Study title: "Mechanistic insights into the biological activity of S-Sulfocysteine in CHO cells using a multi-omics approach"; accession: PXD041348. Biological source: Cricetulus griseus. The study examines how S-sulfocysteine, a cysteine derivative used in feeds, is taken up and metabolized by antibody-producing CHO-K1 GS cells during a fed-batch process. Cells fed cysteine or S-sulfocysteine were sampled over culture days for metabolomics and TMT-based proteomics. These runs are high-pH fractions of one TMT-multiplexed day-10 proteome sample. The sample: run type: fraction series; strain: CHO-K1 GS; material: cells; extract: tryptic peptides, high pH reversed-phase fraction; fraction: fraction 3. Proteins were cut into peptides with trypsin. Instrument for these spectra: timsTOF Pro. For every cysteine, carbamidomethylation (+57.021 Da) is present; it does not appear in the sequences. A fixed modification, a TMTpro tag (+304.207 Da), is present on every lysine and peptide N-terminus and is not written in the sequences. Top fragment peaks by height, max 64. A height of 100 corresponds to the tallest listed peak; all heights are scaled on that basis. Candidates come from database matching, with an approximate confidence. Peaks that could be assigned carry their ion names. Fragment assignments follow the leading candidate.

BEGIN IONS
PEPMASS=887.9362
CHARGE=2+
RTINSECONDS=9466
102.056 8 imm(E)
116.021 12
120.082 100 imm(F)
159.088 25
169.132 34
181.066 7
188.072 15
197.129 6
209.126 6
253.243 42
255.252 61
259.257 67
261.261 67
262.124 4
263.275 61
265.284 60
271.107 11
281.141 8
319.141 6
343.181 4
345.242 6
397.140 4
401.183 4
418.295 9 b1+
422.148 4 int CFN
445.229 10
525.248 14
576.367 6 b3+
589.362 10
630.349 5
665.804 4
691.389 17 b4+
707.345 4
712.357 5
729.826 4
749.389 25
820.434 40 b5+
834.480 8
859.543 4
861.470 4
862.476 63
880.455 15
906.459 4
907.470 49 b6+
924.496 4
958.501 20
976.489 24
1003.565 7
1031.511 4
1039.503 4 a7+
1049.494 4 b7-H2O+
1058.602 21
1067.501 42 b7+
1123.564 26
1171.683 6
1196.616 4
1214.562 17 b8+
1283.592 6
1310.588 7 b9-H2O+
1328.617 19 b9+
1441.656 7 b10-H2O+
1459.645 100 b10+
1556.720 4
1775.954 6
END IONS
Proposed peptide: LGTDESCFNMILA - almost certain
Modified residues: only the fixed ones
Formula: C70[13C]7H124N16[15N]2O25S2
Calculated monoisotopic mass: 1773.8602 Da
Mass error: -1.3 ppm
Bond coverage: 9 of 12
Neutral mass: 1773.858 Da
Residues the ladder does not order: G2-T3, I11-A13